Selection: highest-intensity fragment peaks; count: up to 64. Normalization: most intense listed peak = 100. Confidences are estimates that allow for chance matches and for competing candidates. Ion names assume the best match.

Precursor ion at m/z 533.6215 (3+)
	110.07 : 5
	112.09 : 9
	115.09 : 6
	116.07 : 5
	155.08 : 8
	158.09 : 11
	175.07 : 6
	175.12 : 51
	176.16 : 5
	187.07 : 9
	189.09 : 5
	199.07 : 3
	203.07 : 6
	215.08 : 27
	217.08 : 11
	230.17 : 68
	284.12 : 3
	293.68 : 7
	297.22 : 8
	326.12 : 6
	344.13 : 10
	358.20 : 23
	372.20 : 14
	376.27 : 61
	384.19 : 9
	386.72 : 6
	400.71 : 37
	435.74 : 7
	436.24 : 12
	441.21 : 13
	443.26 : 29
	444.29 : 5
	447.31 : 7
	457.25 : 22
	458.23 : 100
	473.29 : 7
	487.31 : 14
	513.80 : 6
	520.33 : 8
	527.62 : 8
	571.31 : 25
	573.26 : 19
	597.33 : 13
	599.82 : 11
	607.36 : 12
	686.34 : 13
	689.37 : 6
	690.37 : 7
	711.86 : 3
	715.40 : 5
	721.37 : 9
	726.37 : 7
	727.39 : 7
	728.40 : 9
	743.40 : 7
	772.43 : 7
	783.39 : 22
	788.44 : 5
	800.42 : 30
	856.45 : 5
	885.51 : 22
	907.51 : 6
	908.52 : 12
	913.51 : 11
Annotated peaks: {"175.12": "y1 +R", "458.23": "y4 +GPE", "573.26": "y5 +D", "686.34": "y6 +L", "856.45": "y8 +GL", "743.40": "b6", "372.20": "b6²⁺", "800.42": "b7 +G", "400.71": "b7²⁺", "913.51": "b8 +L", "457.25": "b8²⁺", "513.80": "b9²⁺ +L", "571.31": "b10²⁺ +D", "599.82": "b11²⁺ +G", "158.09": "y1-NH3", "384.19": "y3-NH3", "441.21": "y4-NH3", "597.33": "b5-NH3", "726.37": "b6-NH3", "783.39": "b7-NH3", "715.40": "a6", "772.43": "a7", "885.51": "a8", "527.62": "parent-H2O³⁺", "155.08": "internal GP", "187.07": "internal GE", "284.12": "internal GPE", "112.09": "imm R-NH3", "230.17": "tag ion"}
Peptide candidates:
#1 [TMT6plex]-RGGGGEGLLDGPER [confident, 99%]
Mods: a TMT 6/10/11-plex tag on the N-terminus | Precursor mass error: +3.2 ppm | Cleavages seen: 7 of 13 | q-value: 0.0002 | Precursor neutral mass: 1597.843 Da | Residues whose order the peaks leave open: R1-E6, P12-E13

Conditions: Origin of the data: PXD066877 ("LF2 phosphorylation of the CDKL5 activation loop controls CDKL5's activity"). The sample is from Chlamydomonas reinhardtii. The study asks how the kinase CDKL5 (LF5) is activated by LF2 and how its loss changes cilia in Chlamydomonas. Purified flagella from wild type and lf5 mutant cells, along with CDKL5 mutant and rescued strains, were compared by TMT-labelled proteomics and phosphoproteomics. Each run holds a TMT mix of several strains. Conditions of this sample: method: TMT 6-plex, Q Exactive Plus. Peptides were produced with trypsin as the protease. Fragmented using HCD.